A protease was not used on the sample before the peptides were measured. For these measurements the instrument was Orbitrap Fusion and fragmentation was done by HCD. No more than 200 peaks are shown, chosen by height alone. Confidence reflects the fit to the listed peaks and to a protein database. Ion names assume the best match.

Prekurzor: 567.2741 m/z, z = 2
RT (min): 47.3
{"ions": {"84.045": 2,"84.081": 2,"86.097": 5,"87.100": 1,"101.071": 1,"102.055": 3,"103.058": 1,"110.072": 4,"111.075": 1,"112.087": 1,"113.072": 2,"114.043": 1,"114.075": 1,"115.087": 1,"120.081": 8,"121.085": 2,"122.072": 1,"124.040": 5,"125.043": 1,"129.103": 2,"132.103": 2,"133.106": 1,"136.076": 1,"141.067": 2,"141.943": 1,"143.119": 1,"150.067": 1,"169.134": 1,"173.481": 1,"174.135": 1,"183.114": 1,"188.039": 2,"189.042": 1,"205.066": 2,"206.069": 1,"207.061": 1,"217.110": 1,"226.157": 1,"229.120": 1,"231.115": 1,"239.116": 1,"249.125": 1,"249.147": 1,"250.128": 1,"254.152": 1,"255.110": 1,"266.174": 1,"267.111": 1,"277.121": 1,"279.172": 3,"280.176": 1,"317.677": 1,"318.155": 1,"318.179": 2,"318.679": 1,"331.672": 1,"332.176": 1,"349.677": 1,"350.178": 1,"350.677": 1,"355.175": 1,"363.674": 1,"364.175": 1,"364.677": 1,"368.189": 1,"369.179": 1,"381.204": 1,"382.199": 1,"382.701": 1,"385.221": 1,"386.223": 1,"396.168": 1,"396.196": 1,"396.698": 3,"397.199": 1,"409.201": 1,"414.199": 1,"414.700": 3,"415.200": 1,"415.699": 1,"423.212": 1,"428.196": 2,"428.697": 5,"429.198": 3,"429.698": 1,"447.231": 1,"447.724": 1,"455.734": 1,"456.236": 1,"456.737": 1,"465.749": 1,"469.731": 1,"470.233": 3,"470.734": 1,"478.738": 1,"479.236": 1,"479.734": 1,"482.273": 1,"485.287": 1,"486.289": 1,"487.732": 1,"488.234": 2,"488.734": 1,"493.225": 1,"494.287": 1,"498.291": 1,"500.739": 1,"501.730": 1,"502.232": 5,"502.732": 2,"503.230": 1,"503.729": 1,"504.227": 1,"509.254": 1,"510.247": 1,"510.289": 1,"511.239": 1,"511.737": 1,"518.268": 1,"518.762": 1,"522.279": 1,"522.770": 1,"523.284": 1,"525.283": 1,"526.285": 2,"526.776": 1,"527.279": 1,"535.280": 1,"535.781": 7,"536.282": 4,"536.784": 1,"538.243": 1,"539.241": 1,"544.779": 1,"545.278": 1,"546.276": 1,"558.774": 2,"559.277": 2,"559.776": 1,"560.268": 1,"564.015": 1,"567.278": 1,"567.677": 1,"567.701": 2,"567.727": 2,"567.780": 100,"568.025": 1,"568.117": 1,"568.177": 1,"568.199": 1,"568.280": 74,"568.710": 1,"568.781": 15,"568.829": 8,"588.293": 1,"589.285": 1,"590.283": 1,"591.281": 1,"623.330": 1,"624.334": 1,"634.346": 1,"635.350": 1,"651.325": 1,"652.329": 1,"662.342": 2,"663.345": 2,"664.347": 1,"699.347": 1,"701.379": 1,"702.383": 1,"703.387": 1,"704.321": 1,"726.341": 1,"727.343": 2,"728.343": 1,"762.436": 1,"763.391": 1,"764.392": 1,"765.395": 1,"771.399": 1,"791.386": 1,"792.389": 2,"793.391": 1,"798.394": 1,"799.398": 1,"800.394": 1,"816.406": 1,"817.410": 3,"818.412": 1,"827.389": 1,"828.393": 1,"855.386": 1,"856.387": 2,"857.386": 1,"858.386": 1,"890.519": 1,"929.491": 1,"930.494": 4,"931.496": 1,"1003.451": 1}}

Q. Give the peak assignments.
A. 132.103 [y1 +L], 279.172 [y2 +F], 545.278 [y4 +HE], 701.379 [y5 +R], 816.406 [y6 +D], 929.491 [y7 +L], 205.066 [b2 +GM(ox)], 589.285 [b5 +LDR], 726.341 [b6 +H], 363.674 [b6²⁺], 855.386 [b7 +E], 428.196 [b7²⁺], 501.730 [b8²⁺ +F], 798.394 [y6-H2O], 141.067 [b2-CH4SO], 254.152 [b3-CH4SO], 369.179 [b4-CH4SO], 525.283 [b5-CH4SO], 662.342 [b6-CH4SO], 791.386 [b7-CH4SO], 827.389 [a7], 535.280 [precursor-CH4SO²⁺], 567.278 [precursor²⁺], 385.221 [internal LDR], 423.212 [internal RHE], 522.279 [internal LDRH], 538.243 [internal DRHE], 84.045 [imm(E-H2O)], 86.097 [imm(L/I)], 102.055 [imm(E)], 110.072 [imm(H)], 112.087 [imm(R-NH3)], 120.081 [imm(F)], 87.100 [imm(L/I) 13C], 103.058 [imm(E) 13C], 111.075 [imm(H) 13C], 121.085 [imm(F) 13C], 133.106 [y1 13C], 206.069 [b2 13C], 280.176 [y2 13C], 546.276 [y4 13C]

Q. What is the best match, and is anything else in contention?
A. GM(ox)LDRHEFL
Match confidence: firm
Runners-up: none found

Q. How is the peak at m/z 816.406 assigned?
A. The peak at m/z 816.406 comes from y6, that is, the last 6 residues (DRHEFL), charge 1+.

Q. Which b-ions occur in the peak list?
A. b2, b5, b6, b7 and b8.

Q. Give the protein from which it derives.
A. Mediator of RNA polymerase II transcription subunit 12 (MED12, Q93074), residues 247 to 255.